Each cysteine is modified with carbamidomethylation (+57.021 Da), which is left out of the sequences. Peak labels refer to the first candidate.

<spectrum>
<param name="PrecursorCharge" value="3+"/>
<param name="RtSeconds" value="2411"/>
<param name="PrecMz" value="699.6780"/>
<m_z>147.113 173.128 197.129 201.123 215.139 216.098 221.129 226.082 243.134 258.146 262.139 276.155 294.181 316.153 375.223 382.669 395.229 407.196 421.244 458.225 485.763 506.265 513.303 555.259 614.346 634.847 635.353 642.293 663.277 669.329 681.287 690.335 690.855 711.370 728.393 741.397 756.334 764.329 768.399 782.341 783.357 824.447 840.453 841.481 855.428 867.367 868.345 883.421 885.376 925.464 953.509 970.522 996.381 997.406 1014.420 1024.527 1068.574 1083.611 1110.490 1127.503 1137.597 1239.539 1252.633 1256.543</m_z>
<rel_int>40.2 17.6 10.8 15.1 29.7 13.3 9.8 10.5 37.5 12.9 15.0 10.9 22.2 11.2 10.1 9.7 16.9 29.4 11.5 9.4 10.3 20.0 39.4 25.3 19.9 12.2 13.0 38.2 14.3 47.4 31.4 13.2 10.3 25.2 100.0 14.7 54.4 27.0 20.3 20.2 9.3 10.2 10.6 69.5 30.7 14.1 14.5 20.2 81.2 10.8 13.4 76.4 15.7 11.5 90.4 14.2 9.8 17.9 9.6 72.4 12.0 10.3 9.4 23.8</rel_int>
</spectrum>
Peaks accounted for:
y1: 147.113
y2: 294.181
y3: 395.229
y4: 555.259
y5: 642.293
y6: 756.334
y7: 885.376
y8: 1014.420
y9: 1127.503
y10: 1256.543
b5: 513.303
b6: 614.346
b7: 728.393
b8: 841.481
b8²⁺: 421.244
b9: 970.522
b9²⁺: 485.763
b10: 1083.611
y7-H2O: 867.367
y7-NH3: 868.345
b7-NH3: 711.370
b8-NH3: 824.447
IT-H2O internal: 197.129
IT internal: 215.139
TN internal: 216.098
IE internal: 243.134
TNIE internal: 458.225
Best match: KVDGITNIELEENSCTFK - 99%
Mods: only the fixed ones
Chemical formula: C89H145N23O33S
Theoretical neutral mass: 2096.0096 Da
Explained intensity: 63%
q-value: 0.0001
Protein: Agenet-like domain-containing protein (PSYICH_LOCUS2203, A0A9P0CHW2)
Protein's organism: Psylliodes chrysocephalus
Stretches of unproven order: K1-I5

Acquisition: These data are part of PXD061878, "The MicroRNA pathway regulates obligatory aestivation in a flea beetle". Sampled organism(s): Psylliodes chrysocephalus. Sample details: material: whole body, adult females (pool of 4). Proteins were cut into peptides with trypsin. Acquired on Q Exactive with HCD.